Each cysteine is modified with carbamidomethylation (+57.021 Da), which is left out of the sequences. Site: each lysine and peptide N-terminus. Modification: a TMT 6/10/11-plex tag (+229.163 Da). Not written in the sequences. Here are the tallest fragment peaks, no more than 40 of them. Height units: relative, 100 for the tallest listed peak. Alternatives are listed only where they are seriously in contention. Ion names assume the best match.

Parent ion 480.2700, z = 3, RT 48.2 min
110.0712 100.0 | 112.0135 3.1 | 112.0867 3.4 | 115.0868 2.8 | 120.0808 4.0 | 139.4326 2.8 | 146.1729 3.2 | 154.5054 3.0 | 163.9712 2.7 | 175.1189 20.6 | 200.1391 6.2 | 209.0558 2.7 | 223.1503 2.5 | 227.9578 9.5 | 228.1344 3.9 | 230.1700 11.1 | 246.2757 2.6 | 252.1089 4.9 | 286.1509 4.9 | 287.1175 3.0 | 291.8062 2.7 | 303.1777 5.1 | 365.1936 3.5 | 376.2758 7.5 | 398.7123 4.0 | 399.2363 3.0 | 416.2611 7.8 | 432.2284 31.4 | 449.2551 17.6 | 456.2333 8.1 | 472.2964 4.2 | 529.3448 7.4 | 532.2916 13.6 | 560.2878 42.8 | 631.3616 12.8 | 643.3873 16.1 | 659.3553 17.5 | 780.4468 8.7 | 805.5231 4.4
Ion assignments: 175.1189 [y1], 303.1777 [y2], 416.2611 [y3], 529.3448 [y4], 643.3873 [y5], 780.4468 [y6], 432.2284 [b2], 560.2878 [b3], 659.3553 [b4], 398.7123 [b5²⁺], 286.1509 [y2-NH3], 399.2363 [y3-NH3], 532.2916 [a3], 631.3616 [a4], 200.1391 [QV-CO internal], 228.1344 [QV internal], 252.1089 [HN internal], 365.1936 [QVH internal], 110.0712 [H immonium], 112.0867 [R-NH3 immonium], 230.1700 [cleaved tag]
Possible sequences:
1) SDQVHNLLQR (confidence 0.99)
Intensity explained: 79% | Cleavages seen: 8 of 9 | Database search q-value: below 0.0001 | Source protein: rRNA biogenesis protein RRP5 (Rrp5, Q9VC94) | Residues: 1301-1310 | Residues the ladder does not order: S1-D2

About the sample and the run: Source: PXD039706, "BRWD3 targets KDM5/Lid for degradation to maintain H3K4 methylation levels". The sample analysed here came from Drosophila melanogaster. The sample: material: embryos; time: 18-24 h after egg laying; extract: anti-HA immunoprecipitation; mixed conditions: BRWD3-HA IP and Oregon-R control IP, 3 replicates each. Proteolytic enzyme: trypsin. Precursors were fragmented using HCD; instrument: Orbitrap Fusion.